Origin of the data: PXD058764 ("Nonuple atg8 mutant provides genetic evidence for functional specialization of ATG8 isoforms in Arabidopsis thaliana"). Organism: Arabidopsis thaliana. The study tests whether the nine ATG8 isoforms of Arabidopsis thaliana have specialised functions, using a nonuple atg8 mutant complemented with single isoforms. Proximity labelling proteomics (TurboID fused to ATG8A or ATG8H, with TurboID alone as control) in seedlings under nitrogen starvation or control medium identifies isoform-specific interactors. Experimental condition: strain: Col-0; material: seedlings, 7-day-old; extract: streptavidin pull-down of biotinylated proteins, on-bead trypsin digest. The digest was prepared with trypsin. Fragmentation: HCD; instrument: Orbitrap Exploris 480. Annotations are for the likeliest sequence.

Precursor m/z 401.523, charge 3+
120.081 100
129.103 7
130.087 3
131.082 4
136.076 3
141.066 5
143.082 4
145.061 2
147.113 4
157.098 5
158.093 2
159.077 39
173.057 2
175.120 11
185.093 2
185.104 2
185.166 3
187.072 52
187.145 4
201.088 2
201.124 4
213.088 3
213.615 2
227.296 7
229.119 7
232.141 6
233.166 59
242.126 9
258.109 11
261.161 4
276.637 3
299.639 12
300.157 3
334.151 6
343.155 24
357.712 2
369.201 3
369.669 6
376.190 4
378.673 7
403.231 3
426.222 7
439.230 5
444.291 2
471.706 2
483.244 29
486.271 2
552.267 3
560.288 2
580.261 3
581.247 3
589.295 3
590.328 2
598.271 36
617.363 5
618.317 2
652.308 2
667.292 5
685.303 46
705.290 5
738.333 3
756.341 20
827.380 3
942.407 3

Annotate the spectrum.
175.12 = y1; 232.14 = y2; 369.20 = y3; 185.10 = y3^2; 426.22 = y4; 213.62 = y4^2; 483.24 = y5; 242.13 = y5^2; 598.27 = y6; 299.64 = y6^2; 685.30 = y7; 343.16 = y7^2; 756.34 = y8; 378.67 = y8^2; 827.38 = y9; 942.41 = y10; 471.71 = y10^2; 261.16 = b2; 376.19 = b3; 158.09 = y1-NH3; 581.25 = y6-NH3; 667.29 = y7-H2O; 334.15 = y7-H2O^2; 738.33 = y8-H2O; 369.67 = y8-H2O^2; 233.17 = a2; 131.08 = internal AS-CO; 141.07 = internal AS-H2O; 143.08 = internal AA; 145.06 = internal N[Deamidated]G-CO; 159.08 = internal AS; 173.06 = internal N[Deamidated]G; 187.07 = internal DA; 201.12 = internal ID-CO; 229.12 = internal ID; 258.11 = internal DAA; 300.16 = internal IDA; 120.08 = imm. F

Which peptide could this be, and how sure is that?
FIDAASN[Deamidated]GGHGR
Match confidence: near certain, 99%

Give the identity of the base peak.
Assignment for m/z 120.081: imm. F, i.e. the immonium ion of phenylalanine.

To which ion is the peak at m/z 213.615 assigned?
The m/z 213.615 peak is y4^2, meaning the last 4 residues (GHGR), charge 2+.

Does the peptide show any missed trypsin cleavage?
Zero.

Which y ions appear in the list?
y1, y2, y3, y4, y5, y6, y7, y8, y9 and y10.